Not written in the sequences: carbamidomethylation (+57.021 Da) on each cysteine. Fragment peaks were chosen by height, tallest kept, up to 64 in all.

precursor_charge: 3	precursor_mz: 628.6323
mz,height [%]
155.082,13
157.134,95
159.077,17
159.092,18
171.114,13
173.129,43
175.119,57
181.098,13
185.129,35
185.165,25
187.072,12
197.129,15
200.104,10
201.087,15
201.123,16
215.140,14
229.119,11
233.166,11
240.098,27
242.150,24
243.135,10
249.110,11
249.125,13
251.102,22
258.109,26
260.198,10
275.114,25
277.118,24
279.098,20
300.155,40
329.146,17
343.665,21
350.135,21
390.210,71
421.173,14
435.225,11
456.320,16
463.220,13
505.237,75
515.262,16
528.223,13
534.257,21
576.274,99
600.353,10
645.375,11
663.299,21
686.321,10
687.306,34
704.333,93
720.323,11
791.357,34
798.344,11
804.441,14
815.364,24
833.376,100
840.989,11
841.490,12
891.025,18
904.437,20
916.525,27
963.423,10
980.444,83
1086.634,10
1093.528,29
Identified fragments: {"175.119": "y1", "390.210": "y3", "505.237": "y4", "576.274": "y5", "704.333": "y6", "833.376": "y7", "980.444": "y8", "1093.528": "y9", "185.129": "b2", "300.155": "b3", "463.220": "b4", "534.257": "b5", "663.299": "b6", "791.357": "b7", "904.437": "b8", "686.321": "y6-H2O", "687.306": "y6-NH3", "343.665": "y6-H2O(2+)", "815.364": "y7-H2O", "963.423": "y8-NH3", "157.134": "a2", "435.225": "a4", "159.077": "internal AD-CO", "187.072": "internal AD", "200.104": "internal QA", "201.087": "internal AE", "201.123": "internal LD-CO", "229.119": "internal LD", "240.098": "internal EQ-H2O", "242.150": "internal QL", "249.125": "internal FE-CO", "251.102": "internal DY-CO", "258.109": "internal EQ", "277.118": "internal FE", "279.098": "internal DY", "329.146": "internal AEQ", "350.135": "internal DYA"}
Best match: ALDYAEQLFEQADTNR (0.99)
Modifications: none | Error: +2.8 ppm | Explained intensity: 75% | Backbone bonds with an ion: 13 of 15 | Measured neutral mass: 1882.875 Da | Order not fixed by the main ion series: A1-L2, T14-N15

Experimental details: Derived from Chlamydomonas reinhardtii. Digested with trypsin. Measurements were performed with Orbitrap Exploris 480 as the instrument.